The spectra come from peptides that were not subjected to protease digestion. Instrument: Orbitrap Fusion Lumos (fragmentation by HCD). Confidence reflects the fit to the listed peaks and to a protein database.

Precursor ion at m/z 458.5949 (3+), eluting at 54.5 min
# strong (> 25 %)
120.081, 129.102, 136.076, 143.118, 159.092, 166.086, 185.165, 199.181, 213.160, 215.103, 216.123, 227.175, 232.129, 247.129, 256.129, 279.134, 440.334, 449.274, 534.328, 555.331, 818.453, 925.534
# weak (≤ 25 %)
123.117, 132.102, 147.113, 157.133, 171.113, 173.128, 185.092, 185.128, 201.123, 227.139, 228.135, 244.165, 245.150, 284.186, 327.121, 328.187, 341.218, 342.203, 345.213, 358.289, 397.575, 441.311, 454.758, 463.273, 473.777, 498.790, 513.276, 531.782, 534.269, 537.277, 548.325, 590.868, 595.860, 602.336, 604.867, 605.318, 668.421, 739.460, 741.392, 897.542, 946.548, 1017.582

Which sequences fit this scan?
AVWAKGIRNVPY - firm, 99%

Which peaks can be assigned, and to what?
279.13 y2; 818.45 y7; 946.55 y8; 473.78 y8²⁺; 1017.58 y9; 602.34 y10²⁺; 171.11 b2; 498.79 b9²⁺; 548.33 b10²⁺; 143.12 a2; 136.08 immonium Y; 159.09 immonium W